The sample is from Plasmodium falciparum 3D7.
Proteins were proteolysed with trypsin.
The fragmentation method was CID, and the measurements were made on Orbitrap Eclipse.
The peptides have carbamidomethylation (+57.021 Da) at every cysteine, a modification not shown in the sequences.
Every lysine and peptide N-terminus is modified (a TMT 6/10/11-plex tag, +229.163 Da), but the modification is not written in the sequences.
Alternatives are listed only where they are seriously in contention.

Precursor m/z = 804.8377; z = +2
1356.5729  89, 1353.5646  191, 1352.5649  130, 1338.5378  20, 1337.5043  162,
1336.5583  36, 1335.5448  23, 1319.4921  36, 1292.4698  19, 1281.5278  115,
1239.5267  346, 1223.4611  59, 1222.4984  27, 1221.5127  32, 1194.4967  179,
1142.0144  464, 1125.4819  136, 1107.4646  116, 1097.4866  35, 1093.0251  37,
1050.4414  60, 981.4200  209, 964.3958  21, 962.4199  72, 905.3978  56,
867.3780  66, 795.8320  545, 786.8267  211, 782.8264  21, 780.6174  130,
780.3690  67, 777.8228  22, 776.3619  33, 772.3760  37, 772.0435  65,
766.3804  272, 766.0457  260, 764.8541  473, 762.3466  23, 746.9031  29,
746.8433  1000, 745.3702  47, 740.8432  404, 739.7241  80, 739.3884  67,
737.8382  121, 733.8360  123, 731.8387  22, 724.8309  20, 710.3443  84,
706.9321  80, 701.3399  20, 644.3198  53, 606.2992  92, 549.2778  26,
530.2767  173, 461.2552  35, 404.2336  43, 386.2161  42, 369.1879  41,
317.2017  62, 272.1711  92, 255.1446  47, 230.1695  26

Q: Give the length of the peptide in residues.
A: Residues: 12.

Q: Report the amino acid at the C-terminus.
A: It is arginine (R).

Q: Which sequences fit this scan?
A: SSGS[+79.9663]NTCGYNPR
Match confidence: 0.99
Close rivals: none found

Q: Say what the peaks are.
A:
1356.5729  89 n/a, 1353.5646  191 n/a, 1352.5649  130 n/a, 1338.5378  20 n/a, 1337.5043  162 b10,
1336.5583  36 n/a, 1335.5448  23 n/a, 1319.4921  36 b10-18, 1292.4698  19 y11, 1281.5278  115 n/a,
1239.5267  346 b10-98, 1223.4611  59 b9, 1222.4984  27 n/a, 1221.5127  32 n/a, 1194.4967  179 y11-98,
1142.0144  464 n/a, 1125.4819  136 b9-98, 1107.4646  116 y10-98, 1097.4866  35 n/a, 1093.0251  37 n/a,
1050.4414  60 y9-98, 981.4200  209 y8, 964.3958  21 y8-17, 962.4199  72 b8-98, 905.3978  56 b7-98,
867.3780  66 y7, 795.8320  545 precursor-18^2+, 786.8267  211 n/a, 782.8264  21 n/a, 780.6174  130 n/a,
780.3690  67 n/a, 777.8228  22 n/a, 776.3619  33 n/a, 772.3760  37 n/a, 772.0435  65 n/a,
766.3804  272 n/a, 766.0457  260 n/a, 764.8541  473 n/a, 762.3466  23 n/a, 746.9031  29 n/a,
746.8433  1000 n/a, 745.3702  47 b6-98, 740.8432  404 n/a, 739.7241  80 n/a, 739.3884  67 n/a,
737.8382  121 n/a, 733.8360  123 n/a, 731.8387  22 n/a, 724.8309  20 n/a, 710.3443  84 n/a,
706.9321  80 n/a, 701.3399  20 n/a, 644.3198  53 b5-98, 606.2992  92 y5, 549.2778  26 y4,
530.2767  173 b4-98, 461.2552  35 b3, 404.2336  43 b2, 386.2161  42 y3, 369.1879  41 y3-17,
317.2017  62 b1, 272.1711  92 y2, 255.1446  47 y2-17, 230.1695  26 tag ion

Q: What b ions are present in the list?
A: b1, b2, b3, b9 and b10.